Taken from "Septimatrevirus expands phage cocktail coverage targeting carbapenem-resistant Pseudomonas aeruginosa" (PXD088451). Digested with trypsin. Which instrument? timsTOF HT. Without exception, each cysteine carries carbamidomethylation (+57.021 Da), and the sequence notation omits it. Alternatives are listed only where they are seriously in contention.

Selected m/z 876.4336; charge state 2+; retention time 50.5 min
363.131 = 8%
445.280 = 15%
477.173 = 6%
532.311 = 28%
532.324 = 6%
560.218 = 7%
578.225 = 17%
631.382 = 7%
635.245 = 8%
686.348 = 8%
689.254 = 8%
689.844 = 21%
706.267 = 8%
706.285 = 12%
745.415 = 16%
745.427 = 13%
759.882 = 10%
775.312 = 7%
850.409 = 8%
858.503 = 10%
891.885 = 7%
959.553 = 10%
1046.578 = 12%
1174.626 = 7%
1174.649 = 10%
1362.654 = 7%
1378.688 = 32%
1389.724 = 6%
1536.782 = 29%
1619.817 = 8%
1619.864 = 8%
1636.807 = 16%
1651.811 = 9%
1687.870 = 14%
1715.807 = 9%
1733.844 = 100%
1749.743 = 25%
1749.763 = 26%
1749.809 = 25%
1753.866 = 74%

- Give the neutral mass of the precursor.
  It comes to 1750.853 Da, via (m/z − 1.00728) × 2.

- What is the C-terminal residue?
  Lysine, K.

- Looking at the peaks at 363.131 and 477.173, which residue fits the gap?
  It works out to 114.042, which fits asparagine (N) (residue mass 114.043).

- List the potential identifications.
  1) NTM[Oxidation]NTGASTINVSGLGAK, 99%

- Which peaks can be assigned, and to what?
  b3 = 363.131, y5 = 445.280, b4 = 477.173, y6 = 532.311, b5-H2O = 560.218, b5 = 578.225, y7 = 631.382, b6 = 635.245, b7-NH3 = 689.254, b7 = 706.285, y8 = 745.415, y16-H2O²⁺ = 759.882, b8-H2O = 775.312, y9 = 858.503, y10 = 959.553, y11 = 1046.578, y13 = 1174.649, y15 = 1389.724, y16 = 1536.782, y17-H2O = 1619.817